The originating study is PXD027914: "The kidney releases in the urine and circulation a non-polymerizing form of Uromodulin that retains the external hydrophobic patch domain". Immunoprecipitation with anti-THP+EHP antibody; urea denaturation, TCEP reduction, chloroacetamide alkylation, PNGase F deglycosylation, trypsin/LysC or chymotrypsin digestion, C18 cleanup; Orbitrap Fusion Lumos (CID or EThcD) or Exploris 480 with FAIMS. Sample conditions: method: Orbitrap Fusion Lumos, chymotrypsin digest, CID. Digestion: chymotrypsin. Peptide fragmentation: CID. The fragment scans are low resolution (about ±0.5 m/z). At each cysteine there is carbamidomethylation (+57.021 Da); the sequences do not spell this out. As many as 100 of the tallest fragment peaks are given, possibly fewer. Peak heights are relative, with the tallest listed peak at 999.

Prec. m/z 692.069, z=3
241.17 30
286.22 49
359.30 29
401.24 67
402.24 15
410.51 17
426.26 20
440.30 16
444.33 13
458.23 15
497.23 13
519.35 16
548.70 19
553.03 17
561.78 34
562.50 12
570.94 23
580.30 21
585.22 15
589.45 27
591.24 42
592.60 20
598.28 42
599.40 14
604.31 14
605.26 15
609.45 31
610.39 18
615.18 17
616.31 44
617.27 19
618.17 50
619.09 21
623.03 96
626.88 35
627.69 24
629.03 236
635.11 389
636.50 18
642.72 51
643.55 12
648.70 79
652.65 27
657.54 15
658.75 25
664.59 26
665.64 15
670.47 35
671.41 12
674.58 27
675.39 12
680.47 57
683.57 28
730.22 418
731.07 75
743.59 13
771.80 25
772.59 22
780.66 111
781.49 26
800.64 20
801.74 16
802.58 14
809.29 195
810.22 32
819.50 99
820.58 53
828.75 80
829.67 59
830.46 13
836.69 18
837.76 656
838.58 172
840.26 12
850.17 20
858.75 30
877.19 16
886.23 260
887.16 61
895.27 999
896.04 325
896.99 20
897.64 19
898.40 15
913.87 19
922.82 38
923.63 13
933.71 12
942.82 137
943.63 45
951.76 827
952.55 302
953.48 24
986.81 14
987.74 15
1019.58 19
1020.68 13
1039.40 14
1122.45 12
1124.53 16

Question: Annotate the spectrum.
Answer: 359.30 = y3, 609.45 = y5, 819.50 = y7, 589.45 = y11 2+, 730.22 = y14 2+, 780.66 = y15 2+, 809.29 = y16 2+, 837.76 = y17 2+, 895.27 = y18 2+, 951.76 = y19 2+, 635.11 = y19 3+, 286.22 = b3, 401.24 = b4, 616.31 = b7, 828.75 = y17-H2O 2+, 886.23 = y18-H2O 2+, 942.82 = y19-H2O 2+, 598.28 = b7-H2O, 402.24 = b4 13C, 599.40 = b7-H2O 13C, 617.27 = b7 13C, 820.58 = y7 13C

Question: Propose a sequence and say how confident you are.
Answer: TALDGGTPALSASLPIHIKVL
Certainty: 0.99

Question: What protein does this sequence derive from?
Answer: Protocadherin gamma-C3 (PCDHGC3, Q9UN70), residues 215 to 235.

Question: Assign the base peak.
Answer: The signal at m/z 895.27 corresponds to y18 2+, namely the last 18 residues (DGGTPALSASLPIHIKVL), charge 2+.

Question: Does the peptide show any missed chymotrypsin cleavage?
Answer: 2: after L3 and L10.